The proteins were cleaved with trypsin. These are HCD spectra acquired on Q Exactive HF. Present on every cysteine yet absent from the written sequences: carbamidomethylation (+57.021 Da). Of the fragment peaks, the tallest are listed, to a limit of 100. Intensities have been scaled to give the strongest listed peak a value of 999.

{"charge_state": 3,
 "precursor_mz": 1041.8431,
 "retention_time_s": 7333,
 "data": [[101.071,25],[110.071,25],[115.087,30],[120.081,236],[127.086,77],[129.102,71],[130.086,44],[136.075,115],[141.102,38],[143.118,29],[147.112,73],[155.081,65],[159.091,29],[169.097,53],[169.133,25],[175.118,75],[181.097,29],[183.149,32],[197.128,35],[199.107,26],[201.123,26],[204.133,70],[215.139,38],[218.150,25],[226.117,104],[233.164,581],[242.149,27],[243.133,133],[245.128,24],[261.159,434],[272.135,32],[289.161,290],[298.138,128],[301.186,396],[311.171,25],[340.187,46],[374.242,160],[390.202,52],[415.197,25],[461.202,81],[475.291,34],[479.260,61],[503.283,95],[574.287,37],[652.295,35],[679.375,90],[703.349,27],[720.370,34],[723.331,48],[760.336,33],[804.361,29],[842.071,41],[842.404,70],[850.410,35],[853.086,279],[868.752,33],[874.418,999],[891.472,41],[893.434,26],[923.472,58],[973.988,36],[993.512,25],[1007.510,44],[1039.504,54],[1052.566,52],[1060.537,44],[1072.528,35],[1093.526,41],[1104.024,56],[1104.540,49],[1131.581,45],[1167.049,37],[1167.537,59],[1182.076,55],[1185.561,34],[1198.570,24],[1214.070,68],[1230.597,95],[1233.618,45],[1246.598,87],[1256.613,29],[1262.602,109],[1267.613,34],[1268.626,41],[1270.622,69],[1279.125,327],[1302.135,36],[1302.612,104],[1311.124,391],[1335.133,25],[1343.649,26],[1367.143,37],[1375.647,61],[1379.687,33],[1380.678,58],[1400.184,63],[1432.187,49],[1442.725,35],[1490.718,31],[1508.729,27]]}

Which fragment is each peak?
y1: 175.12
y2: 289.16
y16^2: 923.47
y17^2: 973.99
y18^2: 1039.50
y19^2: 1104.02
y20^2: 1185.56
y21^2: 1214.07
y22^2: 1262.60
y23^2: 1311.12
y25^2: 1432.19
b2: 261.16
b3: 374.24
b4: 503.28
b12: 1375.65
y2-NH3: 272.14
y18-CH4SO^2: 1007.51
y21-CH4SO^2: 1182.08
y22-CH4SO^2: 1230.60
y23-CH4SO^2: 1279.13
y23-NH3^2: 1302.61
y25-CH4SO^2: 1400.18
b6-H2O: 679.38
a2: 233.16
a4: 475.29
int. LEP: 340.19
int. PPGY: 415.20
imm(F): 120.08
imm(Y): 136.08

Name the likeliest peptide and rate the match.
1. FILEPPGYEMTPIRVPENSVFVM(+15.99)GDNR | strong
2. FILEPPGYEM(+15.99)TPIRVPENSVFVMGDNR | very weak
The fragments leave the site open.

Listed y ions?
y1, y2, y16, y17, y18, y19, y20, y21, y22, y23 and y25.